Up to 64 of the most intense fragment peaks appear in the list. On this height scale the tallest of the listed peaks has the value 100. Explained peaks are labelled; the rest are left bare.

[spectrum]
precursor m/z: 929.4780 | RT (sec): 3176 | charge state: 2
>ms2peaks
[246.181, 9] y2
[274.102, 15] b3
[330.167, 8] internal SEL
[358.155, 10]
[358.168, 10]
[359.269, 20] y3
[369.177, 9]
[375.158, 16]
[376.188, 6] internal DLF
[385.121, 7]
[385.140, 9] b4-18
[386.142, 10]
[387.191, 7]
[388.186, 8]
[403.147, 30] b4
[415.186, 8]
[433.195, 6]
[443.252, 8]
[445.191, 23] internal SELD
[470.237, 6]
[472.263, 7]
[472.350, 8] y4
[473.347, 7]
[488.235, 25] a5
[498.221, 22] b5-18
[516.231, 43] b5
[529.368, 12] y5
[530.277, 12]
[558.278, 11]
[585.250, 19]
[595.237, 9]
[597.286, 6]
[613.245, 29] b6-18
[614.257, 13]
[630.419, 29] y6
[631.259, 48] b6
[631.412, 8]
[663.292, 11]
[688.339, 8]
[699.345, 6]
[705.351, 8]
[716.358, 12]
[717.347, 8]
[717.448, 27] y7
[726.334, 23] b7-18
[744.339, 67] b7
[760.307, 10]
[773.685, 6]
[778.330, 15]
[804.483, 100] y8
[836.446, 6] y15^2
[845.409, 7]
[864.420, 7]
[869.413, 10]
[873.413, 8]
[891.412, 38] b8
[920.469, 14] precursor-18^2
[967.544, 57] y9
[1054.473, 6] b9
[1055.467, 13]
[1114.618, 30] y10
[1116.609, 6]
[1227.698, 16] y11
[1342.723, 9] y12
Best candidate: GESELDLFYSSTGILVK
Confidence: confident
Modified residues: none | Intensity explained: 69% | Bonds covered: 14 of 16 | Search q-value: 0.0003 | Observed mass: 1856.941 Da

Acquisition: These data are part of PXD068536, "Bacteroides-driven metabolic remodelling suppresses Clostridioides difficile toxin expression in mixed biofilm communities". Origin (species): Phocaeicola dorei CL02T00C15. Experimental condition: strain: CL02T00C15; medium: SAB+ broth. The proteins were cleaved with trypsin. MS/MS acquired on timsTOF Pro.